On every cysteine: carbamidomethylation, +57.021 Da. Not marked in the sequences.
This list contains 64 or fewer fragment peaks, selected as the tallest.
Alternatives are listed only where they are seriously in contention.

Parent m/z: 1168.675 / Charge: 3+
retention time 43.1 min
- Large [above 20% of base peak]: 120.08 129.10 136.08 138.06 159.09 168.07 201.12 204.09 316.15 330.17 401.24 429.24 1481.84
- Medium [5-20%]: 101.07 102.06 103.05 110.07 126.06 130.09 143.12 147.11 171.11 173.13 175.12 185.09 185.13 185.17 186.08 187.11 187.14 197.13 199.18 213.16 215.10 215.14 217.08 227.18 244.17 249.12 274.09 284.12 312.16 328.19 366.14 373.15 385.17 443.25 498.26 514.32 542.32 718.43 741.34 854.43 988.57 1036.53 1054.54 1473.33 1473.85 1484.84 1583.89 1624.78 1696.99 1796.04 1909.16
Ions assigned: y1 +K 147.11, y6 718.43, y12 1484.84, y13 +V 1583.89, y14 +L 1696.99, y15 +V 1796.04, y26^2 1481.84, b2 +IT 215.14, b3 +D 330.17, b4 +V 429.24, b5 +I 542.32, y1-H2O 129.10, y1-NH3 130.09, y26-NH3^2 1473.33, b2-H2O 197.13, b3-H2O 312.16, a2 187.14, a4 401.24, a5 514.32, internal-GL-CO 143.12, internal-GL 171.11, internal-TV-CO 173.13, internal-PS 185.09, internal-AI 185.13, internal-VI-CO 185.17, internal-DV-CO 187.11, internal-TV 201.12, internal-VI 213.16, internal-DV 215.10, internal-TD 217.08, internal-TDV 316.15, internal-DVI 328.19, internal-PSEA 385.17, internal-ELTV 443.25, internal-PSEAI 498.26, imm E 102.06, imm F 120.08, imm Y 136.08, imm W 159.09
Suggested sequence: ITDVIPSEAINELTVLVLVNTIYFKGLWKSK
Reliability: good, 90%
Alternatives: n/a
Modifications: none
Formula: C165H267N37O46
Calculated monoisotopic mass: 3502.9691 Da
Source protein: Antithrombin-III (SERPINC1, P01008)
Stretches of unproven order: I1-T2, P6-L16, N20-K25, G26-S30

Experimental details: This sample is of Homo sapiens origin. Sample conditions: material: blood plasma; clinical group: obesity; extract: undepleted plasma digest. Proteins were subjected to digestion with trypsin. Fragmentation type: HCD.